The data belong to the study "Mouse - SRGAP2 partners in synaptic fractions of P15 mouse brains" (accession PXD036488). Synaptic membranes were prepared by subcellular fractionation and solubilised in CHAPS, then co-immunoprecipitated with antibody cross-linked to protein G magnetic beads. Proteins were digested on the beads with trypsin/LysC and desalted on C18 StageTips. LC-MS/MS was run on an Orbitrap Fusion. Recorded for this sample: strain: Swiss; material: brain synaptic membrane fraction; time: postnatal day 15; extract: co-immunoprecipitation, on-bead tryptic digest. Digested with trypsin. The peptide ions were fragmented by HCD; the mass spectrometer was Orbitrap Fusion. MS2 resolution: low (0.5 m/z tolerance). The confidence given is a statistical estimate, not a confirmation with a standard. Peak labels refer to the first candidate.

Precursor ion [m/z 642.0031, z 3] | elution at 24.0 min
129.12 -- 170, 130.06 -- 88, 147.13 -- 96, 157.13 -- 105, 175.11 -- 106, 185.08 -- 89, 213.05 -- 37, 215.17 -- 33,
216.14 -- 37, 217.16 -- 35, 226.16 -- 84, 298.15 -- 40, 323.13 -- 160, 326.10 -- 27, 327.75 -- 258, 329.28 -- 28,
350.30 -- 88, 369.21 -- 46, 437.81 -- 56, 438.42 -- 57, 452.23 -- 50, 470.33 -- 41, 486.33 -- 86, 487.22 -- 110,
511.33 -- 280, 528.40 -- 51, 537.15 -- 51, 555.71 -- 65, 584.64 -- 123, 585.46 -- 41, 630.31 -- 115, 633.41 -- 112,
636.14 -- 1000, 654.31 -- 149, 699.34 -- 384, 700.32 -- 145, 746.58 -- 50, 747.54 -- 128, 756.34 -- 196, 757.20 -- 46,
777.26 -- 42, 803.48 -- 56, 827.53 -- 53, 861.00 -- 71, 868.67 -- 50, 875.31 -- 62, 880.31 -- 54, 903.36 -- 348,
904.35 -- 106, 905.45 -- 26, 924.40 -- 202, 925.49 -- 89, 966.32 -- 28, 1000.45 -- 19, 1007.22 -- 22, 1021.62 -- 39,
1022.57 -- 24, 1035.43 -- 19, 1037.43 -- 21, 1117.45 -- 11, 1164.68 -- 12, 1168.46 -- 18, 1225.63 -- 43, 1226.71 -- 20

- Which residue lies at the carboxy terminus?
  R, that is, arginine.

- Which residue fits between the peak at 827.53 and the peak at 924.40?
  That is a gap of 96.87, so it matches proline (P) (residue mass 97.05).

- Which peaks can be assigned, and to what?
  175.11: y1+ +R | 487.22: y4+ +LQA | 699.34: y6+ +PD | 350.30: y6++ | 827.53: y7+ +K | 924.40: y8+ +P | 1021.62: y9+ +P | 511.33: y9++ | 584.64: y10++ +F | 868.67: y15++ | 756.34: b7+ | 903.36: b8+ +F | 452.23: b8++ | 1000.45: b9+ +P | 1225.63: b11+ +PK | 157.13: y1-H2O+ | 636.14: precursor-H2O+++ | 700.32: y6+ M+1 | 757.20: b7+ M+1 | 904.35: b8+ M+1 | 925.49: y8+ M+1 | 1022.57: y9+ M+1 | 1226.71: b11+ M+1

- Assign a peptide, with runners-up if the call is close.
  TSAPRNEFPPKPDLQAR 98%

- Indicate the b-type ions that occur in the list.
  b7, b8, b9 and b11.

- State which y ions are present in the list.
  y1, y4, y6, y7, y8, y9, y10 and y15.

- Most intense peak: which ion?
  m/z 636.14 is precursor-H2O+++: the whole peptide after loss of water.